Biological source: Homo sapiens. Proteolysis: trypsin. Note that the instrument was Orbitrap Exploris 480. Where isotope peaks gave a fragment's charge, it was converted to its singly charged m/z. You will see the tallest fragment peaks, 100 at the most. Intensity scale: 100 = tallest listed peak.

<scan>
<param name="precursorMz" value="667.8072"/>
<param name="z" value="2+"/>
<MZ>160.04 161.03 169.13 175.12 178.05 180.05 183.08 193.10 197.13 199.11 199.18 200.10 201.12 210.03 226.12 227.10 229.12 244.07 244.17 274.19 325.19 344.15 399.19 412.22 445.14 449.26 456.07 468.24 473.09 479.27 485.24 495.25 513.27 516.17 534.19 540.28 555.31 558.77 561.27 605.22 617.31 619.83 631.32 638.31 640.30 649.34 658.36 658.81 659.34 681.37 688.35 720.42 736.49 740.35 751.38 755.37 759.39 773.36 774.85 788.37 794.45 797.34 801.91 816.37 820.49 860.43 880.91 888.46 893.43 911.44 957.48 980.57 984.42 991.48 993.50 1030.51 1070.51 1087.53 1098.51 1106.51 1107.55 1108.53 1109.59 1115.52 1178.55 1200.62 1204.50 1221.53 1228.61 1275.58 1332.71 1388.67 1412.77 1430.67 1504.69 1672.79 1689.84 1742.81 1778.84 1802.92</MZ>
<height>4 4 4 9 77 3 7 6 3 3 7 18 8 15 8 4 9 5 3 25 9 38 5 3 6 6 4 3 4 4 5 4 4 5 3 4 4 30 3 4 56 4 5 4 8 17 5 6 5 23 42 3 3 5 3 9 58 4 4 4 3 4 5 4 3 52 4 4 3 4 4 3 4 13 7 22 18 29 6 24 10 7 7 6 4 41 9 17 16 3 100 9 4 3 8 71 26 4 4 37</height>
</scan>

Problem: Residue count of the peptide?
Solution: 12 residues long.

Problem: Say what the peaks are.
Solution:
m/z 175.12: y1
m/z 274.19: y2
m/z 617.31: y5
m/z 688.35: y6
m/z 759.39: y7
m/z 860.43: y8
m/z 991.48: y9
m/z 1106.51: y10
m/z 1221.53: y11
m/z 229.12: b2
m/z 344.15: b3
m/z 1204.50: y11-NH3
m/z 201.12: a2
m/z 658.81: precursor-H2O(2+)

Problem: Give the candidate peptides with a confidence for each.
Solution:
1. IDDMTAAPMDVR - 99%

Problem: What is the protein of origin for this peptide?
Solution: Replication protein A 32 kDa subunit (RPA2, P15927), residues 94 to 105.

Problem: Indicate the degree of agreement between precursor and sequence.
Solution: The calculated m/z is 667.8076, so the error is -0.6 ppm.

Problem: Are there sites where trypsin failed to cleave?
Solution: No missed sites.

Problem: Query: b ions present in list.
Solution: b2 and b3.